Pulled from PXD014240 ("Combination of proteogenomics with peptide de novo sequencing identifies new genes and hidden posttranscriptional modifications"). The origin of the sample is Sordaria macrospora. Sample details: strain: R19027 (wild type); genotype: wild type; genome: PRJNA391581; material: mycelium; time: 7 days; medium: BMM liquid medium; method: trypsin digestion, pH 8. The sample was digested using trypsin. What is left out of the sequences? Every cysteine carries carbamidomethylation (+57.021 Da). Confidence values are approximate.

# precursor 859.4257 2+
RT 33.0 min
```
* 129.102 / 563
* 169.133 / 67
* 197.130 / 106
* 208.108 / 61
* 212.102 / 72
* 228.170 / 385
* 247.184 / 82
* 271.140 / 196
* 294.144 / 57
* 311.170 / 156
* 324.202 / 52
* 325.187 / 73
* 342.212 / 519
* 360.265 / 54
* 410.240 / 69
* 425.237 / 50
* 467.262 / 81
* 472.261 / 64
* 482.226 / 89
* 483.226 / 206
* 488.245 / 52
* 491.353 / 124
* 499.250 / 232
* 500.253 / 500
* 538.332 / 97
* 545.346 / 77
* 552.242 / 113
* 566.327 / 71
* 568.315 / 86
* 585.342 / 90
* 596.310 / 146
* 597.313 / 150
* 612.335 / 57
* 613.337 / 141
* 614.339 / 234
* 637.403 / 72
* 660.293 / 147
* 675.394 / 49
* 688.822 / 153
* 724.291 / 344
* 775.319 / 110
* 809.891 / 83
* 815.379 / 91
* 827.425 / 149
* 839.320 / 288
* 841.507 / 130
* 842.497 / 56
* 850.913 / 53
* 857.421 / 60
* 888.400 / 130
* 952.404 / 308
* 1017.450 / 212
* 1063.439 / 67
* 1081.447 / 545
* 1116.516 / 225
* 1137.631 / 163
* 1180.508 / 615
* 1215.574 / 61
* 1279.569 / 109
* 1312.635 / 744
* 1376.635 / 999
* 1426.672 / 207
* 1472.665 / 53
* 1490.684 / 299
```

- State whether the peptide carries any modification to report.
  Yes. Modification list: oxidation on M13.

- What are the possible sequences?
    VKNPVVELDGDEM[Oxidation]TR - almost certain

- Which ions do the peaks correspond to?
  {"int(PV-CO)": 169.133, "int(PV)": 197.130, "int(NP)": 212.102, "b2": 228.170, "int(NPV)": 311.170, "b3-H2O": 324.202, "b3-NH3": 325.187, "b3": 342.212, "int(NPVV)": 410.240, "int(PVVE)": 425.237, "y4-CH4SO": 488.245, "b5": 538.332, "y4": 552.242, "b6": 637.403, "y6-CH4SO": 660.293, "y12^2": 688.822, "y6": 724.291, "y7-CH4SO": 775.319, "y14^2": 809.891, "parent-CH4SO^2": 827.425, "y7": 839.320, "parent-NH3^2": 850.913, "y8-CH4SO": 888.400, "y8": 952.404, "y9-CH4SO": 1017.450, "y9-H2O": 1063.439, "y9": 1081.447, "y10-CH4SO": 1116.516, "y10": 1180.508, "y11": 1279.569, "y12-CH4SO": 1312.635, "y12": 1376.635, "y13-CH4SO": 1426.672, "y13-H2O": 1472.665, "y13": 1490.684}

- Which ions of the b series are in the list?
  b2, b3, b5 and b6.